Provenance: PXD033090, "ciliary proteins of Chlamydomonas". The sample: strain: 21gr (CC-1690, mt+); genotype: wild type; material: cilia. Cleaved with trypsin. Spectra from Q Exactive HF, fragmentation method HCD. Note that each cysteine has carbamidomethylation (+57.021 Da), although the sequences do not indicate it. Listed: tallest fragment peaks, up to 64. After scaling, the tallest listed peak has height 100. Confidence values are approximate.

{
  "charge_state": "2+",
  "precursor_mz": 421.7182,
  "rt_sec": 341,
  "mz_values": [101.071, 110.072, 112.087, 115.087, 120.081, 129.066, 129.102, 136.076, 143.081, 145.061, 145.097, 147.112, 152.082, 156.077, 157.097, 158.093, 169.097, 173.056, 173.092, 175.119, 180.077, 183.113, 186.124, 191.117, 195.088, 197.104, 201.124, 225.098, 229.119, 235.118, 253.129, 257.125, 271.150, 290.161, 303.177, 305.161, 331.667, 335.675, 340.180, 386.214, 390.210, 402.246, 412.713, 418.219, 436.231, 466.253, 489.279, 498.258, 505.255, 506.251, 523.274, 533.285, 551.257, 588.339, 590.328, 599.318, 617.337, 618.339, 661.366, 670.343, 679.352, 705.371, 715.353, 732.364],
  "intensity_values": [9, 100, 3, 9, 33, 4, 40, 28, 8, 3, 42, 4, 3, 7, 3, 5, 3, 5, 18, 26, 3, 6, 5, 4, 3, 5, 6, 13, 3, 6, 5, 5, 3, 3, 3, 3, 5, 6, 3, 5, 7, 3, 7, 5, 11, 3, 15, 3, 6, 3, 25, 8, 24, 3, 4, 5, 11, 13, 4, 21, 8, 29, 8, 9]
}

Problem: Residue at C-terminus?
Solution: Arginine, written R.

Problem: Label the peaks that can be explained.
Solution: {"y(1)": 175.12, "y(4)": 505.26, "y(4)++": 253.13, "y(5)": 618.34, "y(6)": 705.37, "b(2)": 225.10, "y(1)-NH3": 158.09, "a(2)": 197.10, "p-H2O++": 412.71, "imm(Q)": 101.07, "imm(H)": 110.07, "imm(R-NH3)": 112.09}

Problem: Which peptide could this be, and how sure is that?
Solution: HSLMQAR
Certainty: firm, 99%
Alternatives: nothing close

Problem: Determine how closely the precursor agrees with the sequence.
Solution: The deviation from the calculated m/z of 421.7187 is -1.2 ppm.

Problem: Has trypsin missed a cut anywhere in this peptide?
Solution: Zero.

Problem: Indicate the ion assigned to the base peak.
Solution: The ion observed at m/z 110.072 is imm(H). It represents the immonium ion of histidine.